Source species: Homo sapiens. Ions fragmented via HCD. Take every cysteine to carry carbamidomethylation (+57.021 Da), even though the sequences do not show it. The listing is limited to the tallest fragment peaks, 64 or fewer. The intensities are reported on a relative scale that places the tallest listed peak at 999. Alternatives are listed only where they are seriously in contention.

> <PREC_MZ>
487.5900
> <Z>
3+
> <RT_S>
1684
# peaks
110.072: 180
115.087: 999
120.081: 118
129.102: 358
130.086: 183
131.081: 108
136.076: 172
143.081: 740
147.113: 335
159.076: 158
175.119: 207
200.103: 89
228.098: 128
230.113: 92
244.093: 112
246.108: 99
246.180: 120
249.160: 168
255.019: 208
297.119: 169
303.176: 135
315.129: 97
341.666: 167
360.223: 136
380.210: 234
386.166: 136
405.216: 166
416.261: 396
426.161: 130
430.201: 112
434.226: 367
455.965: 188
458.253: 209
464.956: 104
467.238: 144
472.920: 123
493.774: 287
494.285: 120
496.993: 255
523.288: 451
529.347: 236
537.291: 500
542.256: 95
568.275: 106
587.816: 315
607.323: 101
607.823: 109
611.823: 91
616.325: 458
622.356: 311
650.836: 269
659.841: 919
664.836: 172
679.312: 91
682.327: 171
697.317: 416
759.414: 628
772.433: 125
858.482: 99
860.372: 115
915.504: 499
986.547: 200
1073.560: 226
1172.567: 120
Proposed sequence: AASGTSAGVHVYNVK 0.99
Explained intensity: 62%
Bonds covered: 13 of 14
Protein: U3 small nucleolar RNA-associated protein 4 homolog (UTP4, Q969X6)
Position in protein: 500-514
Precursor neutral mass: 1459.748 Da
Marked peaks: 110.072 = immonium H | 115.087 = a2 | 129.102 = y1-H2O | 130.086 = y1-NH3 | 131.081 = internal-AS-CO | 136.076 = immonium Y | 143.081 = b2 | 147.113 = y1 | 159.076 = internal-AS | 228.098 = internal-SGT-H2O | 230.113 = b3 | 246.108 = internal-SGT | 246.180 = y2 | 360.223 = y3 | 380.210 = y6^2+ | 458.253 = y8^2+ | 493.774 = y9^2+ | 523.288 = y4 | 537.291 = y10^2+ | 587.816 = y11^2+ | 607.323 = y12-H2O^2+ | 607.823 = y12-H2O^2+ iso1 | 616.325 = y12^2+ | 622.356 = y5 | 650.836 = y13-H2O^2+ | 659.841 = y13^2+ | 759.414 = y6 | 858.482 = y7 | 915.504 = y8 | 986.547 = y9